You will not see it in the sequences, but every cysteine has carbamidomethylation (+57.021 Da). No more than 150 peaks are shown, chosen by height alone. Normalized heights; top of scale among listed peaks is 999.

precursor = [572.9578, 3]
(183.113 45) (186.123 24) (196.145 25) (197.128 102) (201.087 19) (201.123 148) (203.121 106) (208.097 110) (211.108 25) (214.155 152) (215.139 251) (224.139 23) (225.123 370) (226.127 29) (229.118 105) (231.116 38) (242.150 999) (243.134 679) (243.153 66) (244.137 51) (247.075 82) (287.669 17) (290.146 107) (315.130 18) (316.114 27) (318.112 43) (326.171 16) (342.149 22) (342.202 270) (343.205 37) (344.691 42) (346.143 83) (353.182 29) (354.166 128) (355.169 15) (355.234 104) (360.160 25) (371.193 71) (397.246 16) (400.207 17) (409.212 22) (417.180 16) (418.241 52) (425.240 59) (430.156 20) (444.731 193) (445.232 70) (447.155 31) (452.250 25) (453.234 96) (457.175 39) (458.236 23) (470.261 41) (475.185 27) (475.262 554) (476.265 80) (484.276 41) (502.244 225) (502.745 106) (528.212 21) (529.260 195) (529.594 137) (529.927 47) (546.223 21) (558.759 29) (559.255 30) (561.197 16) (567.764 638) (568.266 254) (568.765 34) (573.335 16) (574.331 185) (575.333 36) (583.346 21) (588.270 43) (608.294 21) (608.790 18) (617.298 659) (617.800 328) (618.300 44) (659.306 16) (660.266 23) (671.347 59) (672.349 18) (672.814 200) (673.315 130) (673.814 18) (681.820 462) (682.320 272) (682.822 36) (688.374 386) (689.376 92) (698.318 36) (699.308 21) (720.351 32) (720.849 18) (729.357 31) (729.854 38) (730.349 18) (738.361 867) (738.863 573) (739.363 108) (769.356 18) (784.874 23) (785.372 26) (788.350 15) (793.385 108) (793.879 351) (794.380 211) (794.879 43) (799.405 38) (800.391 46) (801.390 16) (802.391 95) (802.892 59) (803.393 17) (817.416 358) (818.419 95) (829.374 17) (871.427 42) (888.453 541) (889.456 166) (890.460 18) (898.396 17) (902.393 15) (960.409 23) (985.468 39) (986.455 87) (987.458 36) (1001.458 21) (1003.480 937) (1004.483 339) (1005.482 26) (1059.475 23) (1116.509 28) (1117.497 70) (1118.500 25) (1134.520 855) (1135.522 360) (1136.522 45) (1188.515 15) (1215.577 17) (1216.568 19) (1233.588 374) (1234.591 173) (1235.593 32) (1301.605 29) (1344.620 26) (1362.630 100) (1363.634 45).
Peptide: IQLEVMDAENVGKDR
Match confidence: 0.99
Modified residues: none | Elemental formula: C71H121N21O26S | Precursor error: +0.2 ppm | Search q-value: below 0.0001 | Species: Chaetomium thermophilum | Measured neutral mass: 1715.852 Da | Residues whose order the peaks leave open: D14-R15
Fragment ions: y2 +DR (290.146), y3 +K (418.241), y4 +G (475.262), y5^2+ +V (287.669), y6 +N (688.374), y6^2+ (344.691), y7 +E (817.416), y7^2+ (409.212), y8 +A (888.453), y8^2+ (444.731), y9 +D (1003.480), y9^2+ (502.244), y10 +M (1134.520), y10^2+ (567.764), y11 +V (1233.588), y11^2+ (617.298), y12 +E (1362.630), y12^2+ (681.820), y13^2+ +L (738.361), y14^2+ +Q (802.391), b2 +IQ (242.150), b3 +L (355.234), b4 +E (484.276), b5 +V (583.346), y4-NH3 (458.236), y6-NH3 (671.347), y7-H2O (799.405), y7-NH3 (800.391), y7-H2O^2+ (400.207), y8-NH3 (871.427), y9-H2O (985.468), y9-NH3 (986.455), y10-H2O (1116.509), y10-NH3 (1117.497), y10-H2O^2+ (558.759), y10-NH3^2+ (559.255), y11-H2O (1215.577), y11-NH3 (1216.568), y11-H2O^2+ (608.294), y12-H2O (1344.620), y12-H2O^2+ (672.814), y13-H2O^2+ (729.357), y13-NH3^2+ (729.854), y14-H2O^2+ (793.385), y14-NH3^2+ (793.879), b2-H2O (224.139), b2-NH3 (225.123), a2 (214.155), internal GK (186.123), internal AE (201.087), internal EV-CO (201.123), internal VM-CO (203.121), internal EV-H2O (211.108), internal LE-CO (215.139), internal EV (229.118), internal VM (231.116), internal LE (243.134), internal MD (247.075), internal AEN (315.130), internal DAE (316.114), internal MDA (318.112), internal EVM-H2O (342.149), internal LEV (342.202), internal VMD (346.143), internal QLE-H2O (353.182), internal EVM (360.160), internal QLE (371.193), internal VMDA (417.180), internal DAEN (430.156), internal MDAE (447.155), internal QLEV (470.261), internal EVMD (475.185), b2-NH3 isotope (226.127), b2 isotope (243.153), internal LE isotope (244.137), internal LEV isotope (343.205), y8^2+ isotope (445.232), y4 isotope (476.265), y9^2+ isotope (502.745), y10^2+ isotope (568.266), y10^2+ 2nd isotope (568.765), y11-H2O^2+ isotope (608.790), y11^2+ isotope (617.800), y11^2+ 2nd isotope (618.300), y6-NH3 isotope (672.349), y12-H2O^2+ isotope (673.315), y12-H2O^2+ 2nd isotope (673.814), y12^2+ isotope (682.320), y12^2+ 2nd isotope (682.822), y6 isotope (689.376), y13-NH3^2+ isotope (730.349), y13^2+ isotope (738.863), y13^2+ 2nd isotope (739.363), y14-NH3^2+ isotope (794.380), y14-NH3^2+ 2nd isotope (794.879), y7-NH3 isotope (801.390), y14^2+ isotope (802.892), y14^2+ 2nd isotope (803.393), y7 isotope (818.419), y8 isotope (889.456), y8 2nd isotope (890.460), y9-NH3 isotope (987.458), y9 isotope (1004.483), y9 2nd isotope (1005.482), y10-NH3 isotope (1118.500), y10 isotope (1135.522), y10 2nd isotope (1136.522), y11 isotope (1234.591), y11 2nd isotope (1235.593), y12 isotope (1363.634)

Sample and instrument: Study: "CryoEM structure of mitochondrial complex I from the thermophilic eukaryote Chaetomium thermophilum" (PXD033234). Sample organism: Thermochaetoides thermophila. Sample details: material: purified mitochondrial complex I. Peptides were generated by digestion with trypsin. Precursors were fragmented using HCD; instrument: Orbitrap Fusion Lumos.